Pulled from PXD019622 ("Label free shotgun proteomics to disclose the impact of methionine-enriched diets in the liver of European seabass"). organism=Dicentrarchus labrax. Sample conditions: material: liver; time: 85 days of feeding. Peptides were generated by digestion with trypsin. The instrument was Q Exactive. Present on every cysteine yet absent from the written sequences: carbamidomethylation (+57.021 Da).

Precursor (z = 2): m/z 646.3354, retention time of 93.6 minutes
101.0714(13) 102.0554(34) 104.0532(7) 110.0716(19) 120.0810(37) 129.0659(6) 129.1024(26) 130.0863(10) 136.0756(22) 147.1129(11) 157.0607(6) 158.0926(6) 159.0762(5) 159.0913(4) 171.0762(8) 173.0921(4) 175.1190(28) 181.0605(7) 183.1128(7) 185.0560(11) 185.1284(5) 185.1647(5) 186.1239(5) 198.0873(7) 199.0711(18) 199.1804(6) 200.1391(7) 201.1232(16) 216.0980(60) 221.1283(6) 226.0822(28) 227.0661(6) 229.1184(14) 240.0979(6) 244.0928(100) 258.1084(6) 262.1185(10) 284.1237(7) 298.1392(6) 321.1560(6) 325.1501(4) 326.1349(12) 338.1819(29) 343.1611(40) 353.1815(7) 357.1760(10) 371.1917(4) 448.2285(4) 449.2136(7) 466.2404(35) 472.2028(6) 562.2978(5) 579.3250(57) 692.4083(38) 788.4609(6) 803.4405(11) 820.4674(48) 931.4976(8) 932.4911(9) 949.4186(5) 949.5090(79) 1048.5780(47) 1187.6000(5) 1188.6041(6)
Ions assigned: imm. Q at 101.0714; imm. E at 102.0554; imm. Y at 136.0756; y1-NH3 at 158.0926; y1 at 175.1190; internal EV-CO at 201.1232; a2 at 216.0980; b2-H2O at 226.0822; b2-NH3 at 227.0661; internal EV at 229.1184; internal EQ-H2O at 240.0979; b2 at 244.0928; internal EQ at 258.1084; y2-NH3 at 321.1560; b3-H2O at 325.1501; b3-NH3 at 326.1349; y2 at 338.1819; b3 at 343.1611; internal EQL-H2O at 353.1815; internal VEQ at 357.1760; internal EQL at 371.1917; y3-H2O at 448.2285; y3-NH3 at 449.2136; y3 at 466.2404; b4 at 472.2028; y4-NH3 at 562.2978; y4 at 579.3250; y5 at 692.4083; y6-NH3 at 803.4405; y6 at 820.4674; y7-H2O at 931.4976; y7-NH3 at 932.4911; y7 at 949.5090; y8 at 1048.5780
Assignment: NEVEQLLQYR [0.99]
PTMs: none
Molecular formula: C56H90N16O19
Precursor mass error: -0.4 ppm
Matched intensity: 75%
Bond coverage: 8 of 9
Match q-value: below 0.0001